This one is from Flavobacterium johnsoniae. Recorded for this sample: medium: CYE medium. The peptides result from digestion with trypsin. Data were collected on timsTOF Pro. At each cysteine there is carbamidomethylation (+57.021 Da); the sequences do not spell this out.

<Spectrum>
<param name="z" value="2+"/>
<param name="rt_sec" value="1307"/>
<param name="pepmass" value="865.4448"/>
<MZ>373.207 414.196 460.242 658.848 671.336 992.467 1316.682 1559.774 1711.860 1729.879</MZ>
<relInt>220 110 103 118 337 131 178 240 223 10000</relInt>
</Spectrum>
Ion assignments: y3 +PEK 373.21 | y4 +S 460.24 | y6 +PN 671.34 | y9 +SYA 992.47 | y12 +PVK 1316.68 | y12²⁺ 658.85 | y14 +NE 1559.77 | b4 414.20 | precursor 1729.88
Best hit: AVNEPVKSYAPNSPEK (prob. 90%)
Modified residues: none
Molecular formula: C76H120N20O26
Calculated mass: 1728.8683 Da
Precursor mass error: +3.9 ppm
Explained intensity: 98%
Backbone bonds with an ion: 6 of 15
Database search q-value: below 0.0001
Residues the ladder does not order: A1-V2, N3-E4, P5-K7, S8-A10, P11-N12, P14-K16